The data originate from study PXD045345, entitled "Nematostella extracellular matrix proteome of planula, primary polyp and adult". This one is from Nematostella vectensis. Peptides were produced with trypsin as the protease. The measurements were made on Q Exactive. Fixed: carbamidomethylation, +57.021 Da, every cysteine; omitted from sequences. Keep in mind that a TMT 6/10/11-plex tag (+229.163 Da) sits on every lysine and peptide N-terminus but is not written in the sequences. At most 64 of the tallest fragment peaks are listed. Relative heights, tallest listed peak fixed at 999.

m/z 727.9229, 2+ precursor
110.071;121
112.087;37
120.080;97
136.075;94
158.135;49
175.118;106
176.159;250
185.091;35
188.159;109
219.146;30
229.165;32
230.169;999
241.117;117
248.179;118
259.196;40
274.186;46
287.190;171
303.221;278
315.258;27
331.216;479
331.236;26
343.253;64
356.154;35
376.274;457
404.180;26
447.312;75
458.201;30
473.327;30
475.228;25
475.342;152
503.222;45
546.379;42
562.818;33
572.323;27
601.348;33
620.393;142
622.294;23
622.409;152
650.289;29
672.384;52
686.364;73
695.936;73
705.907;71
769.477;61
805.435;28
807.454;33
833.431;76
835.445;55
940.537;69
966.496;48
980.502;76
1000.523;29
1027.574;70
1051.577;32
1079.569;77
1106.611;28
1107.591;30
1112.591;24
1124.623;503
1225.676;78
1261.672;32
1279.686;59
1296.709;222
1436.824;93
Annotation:
230.169: whole tag
1124.623: y8
331.216: b1
376.274: y1
303.221: a1
622.409: y3
475.342: y2
120.080: imm. F
1079.569: b8
833.431: b6
980.502: b7
686.364: b5
1027.574: y7
940.537: y6
769.477: y4
503.222: PSGNF internal
356.154: PSGN internal
185.091: PS internal
562.818: y8^2
1051.577: a8
1107.591: y8-NH3
650.289: PSGNFF internal
805.435: a6
1106.611: y8-H2O
572.323: b4
Proposed peptides:
- TPSGNFFVK (prob. 99%)
Modified residues: only the fixed ones; Chemical formula: C63[13C]8H109N13[15N]2O17; Calculated mass: 1453.8335 Da; Precursor error: -1.5 ppm; Intensity explained: 59%; Bonds covered: 8 of 8; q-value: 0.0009; Protein match: DNA polymerase (NEMVEDRAFT_v1g233970, A7RH52); Organism: Nematostella vectensis